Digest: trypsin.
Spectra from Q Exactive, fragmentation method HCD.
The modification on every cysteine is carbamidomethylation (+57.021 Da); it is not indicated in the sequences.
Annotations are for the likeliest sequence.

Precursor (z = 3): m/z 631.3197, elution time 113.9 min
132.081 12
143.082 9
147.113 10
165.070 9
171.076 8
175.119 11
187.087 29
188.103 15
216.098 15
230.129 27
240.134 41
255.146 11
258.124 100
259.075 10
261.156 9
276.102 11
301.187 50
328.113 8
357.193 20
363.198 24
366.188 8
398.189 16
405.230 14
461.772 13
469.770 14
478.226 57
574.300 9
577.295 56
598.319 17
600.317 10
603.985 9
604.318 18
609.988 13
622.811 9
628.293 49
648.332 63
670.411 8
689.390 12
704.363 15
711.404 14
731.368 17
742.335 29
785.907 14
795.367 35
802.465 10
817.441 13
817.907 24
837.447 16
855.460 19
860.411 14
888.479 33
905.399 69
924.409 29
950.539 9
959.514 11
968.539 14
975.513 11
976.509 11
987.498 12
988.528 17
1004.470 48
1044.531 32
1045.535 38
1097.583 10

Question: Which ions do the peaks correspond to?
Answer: y1 at 175.119, b2-H2O at 240.134, y3 at 363.198, y7-CH4SO²⁺ at 366.188, y7²⁺ at 398.189, y4 at 478.226, y5 at 577.295, internal PKGDSL at 598.319, parent-CH4SO³⁺ at 609.988, b11²⁺ at 622.811, y6 at 648.332, y7-CH4SO at 731.368, y15-CH4SO²⁺ at 785.907, y7 at 795.367, y15²⁺ at 817.907, b8-H2O at 837.447, b8 at 855.460, y8-CH4SO at 860.411, y8 at 924.409, b9-H2O at 950.539, b9 at 968.539, b10 at 1097.583

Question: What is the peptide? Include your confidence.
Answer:
1. EKPKGDSLLEM[Oxidation]AVDTSR, 0.99
Likely interfering peptide: AWVYNPDDPGK (2+, m/z 631.30): y1 at 147.113, b2 at 258.124, y3 at 301.187, b3 at 357.193, y6 at 628.293, y7 at 742.335, y8 at 905.399, y9 at 1004.470